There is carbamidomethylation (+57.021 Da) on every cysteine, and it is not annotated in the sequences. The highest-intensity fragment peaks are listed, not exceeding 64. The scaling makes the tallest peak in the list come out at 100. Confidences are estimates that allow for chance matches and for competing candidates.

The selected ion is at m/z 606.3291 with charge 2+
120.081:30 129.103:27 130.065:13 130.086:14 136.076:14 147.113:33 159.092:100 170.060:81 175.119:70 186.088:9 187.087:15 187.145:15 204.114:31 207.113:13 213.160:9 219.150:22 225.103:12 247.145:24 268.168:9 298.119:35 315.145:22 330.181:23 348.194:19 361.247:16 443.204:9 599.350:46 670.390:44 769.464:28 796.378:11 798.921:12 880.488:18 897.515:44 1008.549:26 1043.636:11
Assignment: WQQVAPVIDR (almost certain)
PTMs: none
Elemental formula: C55H86N16O15
Intensity explained: 51%
Backbone bonds with an ion: 5 of 9
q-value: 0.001
Order not fixed by the main ion series: W1-Q2, P6-D9
Marked peaks: imm. W at 159.092 | y1 at 175.119 | internal-VI at 213.160 | internal-VAP at 268.168 | b2-NH3 at 298.119 | b2 at 315.145 | b3 at 443.204 | y5 at 599.350 | y6 at 670.390 | y7 at 769.464 | y8-NH3 at 880.488 | y8 at 897.515 | y9-NH3 at 1008.549

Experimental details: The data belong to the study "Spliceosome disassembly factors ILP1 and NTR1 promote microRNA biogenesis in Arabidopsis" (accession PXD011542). Source species: Arabidopsis thaliana. Sample details: material: flowers; genotype: ILP1-GFP transgenic; treatment: pull-down with ILP1-GFP bait; extract: GFP-Trap immunoprecipitate. Proteins were subjected to digestion with trypsin. Setup: LTQ Orbitrap Elite, HCD.